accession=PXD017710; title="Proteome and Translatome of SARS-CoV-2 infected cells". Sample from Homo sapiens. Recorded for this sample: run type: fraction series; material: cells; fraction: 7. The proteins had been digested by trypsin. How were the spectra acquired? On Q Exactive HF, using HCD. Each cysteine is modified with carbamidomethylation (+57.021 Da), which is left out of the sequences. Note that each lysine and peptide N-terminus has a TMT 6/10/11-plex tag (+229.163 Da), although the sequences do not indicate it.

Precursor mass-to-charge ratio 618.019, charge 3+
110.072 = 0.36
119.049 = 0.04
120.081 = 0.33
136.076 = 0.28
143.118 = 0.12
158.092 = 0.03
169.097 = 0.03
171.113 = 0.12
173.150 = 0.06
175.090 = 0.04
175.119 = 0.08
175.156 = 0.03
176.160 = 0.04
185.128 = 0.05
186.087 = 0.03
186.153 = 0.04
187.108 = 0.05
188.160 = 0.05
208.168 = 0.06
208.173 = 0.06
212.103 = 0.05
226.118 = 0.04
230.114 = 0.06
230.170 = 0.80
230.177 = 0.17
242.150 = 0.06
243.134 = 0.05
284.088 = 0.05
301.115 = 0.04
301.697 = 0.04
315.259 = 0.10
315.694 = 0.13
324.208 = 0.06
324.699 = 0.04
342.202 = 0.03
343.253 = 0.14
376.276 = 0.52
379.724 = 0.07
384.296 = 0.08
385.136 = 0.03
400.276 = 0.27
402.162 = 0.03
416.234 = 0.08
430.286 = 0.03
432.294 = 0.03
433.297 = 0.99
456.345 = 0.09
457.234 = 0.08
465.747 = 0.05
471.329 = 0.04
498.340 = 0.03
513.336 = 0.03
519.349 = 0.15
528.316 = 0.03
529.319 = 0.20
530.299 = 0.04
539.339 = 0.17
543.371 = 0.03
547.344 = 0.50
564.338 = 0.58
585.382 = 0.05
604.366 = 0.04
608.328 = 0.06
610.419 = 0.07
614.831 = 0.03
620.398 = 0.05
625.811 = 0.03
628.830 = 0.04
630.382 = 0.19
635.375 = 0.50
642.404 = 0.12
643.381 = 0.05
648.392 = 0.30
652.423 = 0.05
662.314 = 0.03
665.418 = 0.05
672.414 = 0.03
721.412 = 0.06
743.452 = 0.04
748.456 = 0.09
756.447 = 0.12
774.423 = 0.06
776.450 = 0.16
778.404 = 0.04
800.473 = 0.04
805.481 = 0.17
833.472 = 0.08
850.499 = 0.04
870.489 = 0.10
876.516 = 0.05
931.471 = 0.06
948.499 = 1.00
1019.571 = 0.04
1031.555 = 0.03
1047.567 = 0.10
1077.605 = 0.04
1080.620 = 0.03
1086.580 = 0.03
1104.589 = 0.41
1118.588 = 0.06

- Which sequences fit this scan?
  LGFTQGDVGLAMGK
Confidence: high
Alternative assignments: n/a

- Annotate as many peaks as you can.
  {"120.081": "immonium F", "143.118": "int GL-CO", "158.092": "int QG-CO", "171.113": "int GL", "185.128": "int LA", "186.087": "int QG", "212.103": "int TQ-H2O", "230.114": "int TQ", "230.170": "whole tag", "242.150": "int GLA", "301.115": "int QGD", "315.259": "a1", "343.253": "b1", "376.276": "y1", "400.276": "b2", "402.162": "int TQGD", "433.297": "y2", "519.349": "a3", "547.344": "b3", "564.338": "y3", "620.398": "a4", "630.382": "b4-H2O", "635.375": "y4", "648.392": "b4", "748.456": "y5", "776.450": "b5", "805.481": "y6", "833.472": "b6", "931.471": "b7-NH3", "948.499": "b7", "1019.571": "y8", "1047.567": "b8", "1086.580": "b9-H2O", "1104.589": "b9"}

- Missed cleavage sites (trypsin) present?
  None.